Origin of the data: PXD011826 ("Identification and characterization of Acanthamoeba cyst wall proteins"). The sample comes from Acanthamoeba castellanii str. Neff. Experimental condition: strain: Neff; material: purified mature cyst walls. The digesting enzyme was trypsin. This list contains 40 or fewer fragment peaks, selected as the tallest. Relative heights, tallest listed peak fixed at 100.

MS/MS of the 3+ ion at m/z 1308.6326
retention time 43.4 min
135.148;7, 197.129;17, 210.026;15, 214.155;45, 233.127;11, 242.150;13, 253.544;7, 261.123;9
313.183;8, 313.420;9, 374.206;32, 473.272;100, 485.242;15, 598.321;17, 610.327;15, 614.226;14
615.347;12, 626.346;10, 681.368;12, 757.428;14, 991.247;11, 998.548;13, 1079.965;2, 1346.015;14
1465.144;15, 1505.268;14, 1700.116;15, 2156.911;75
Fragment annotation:
473.272	y5
610.327	y6
681.368	y7
2156.911	y20
242.150	b2
615.347	b5
998.548	b9
485.242	b4-NH3
598.321	b5-NH3
214.155	a2
233.127	int(PY-CO)
261.123	int(PY)
374.206	int(LPY)
614.226	int(PEEEE)
Sequence: QLPYLVANVVELIDAEPEEEEEGSTMELDAHPATGK, possible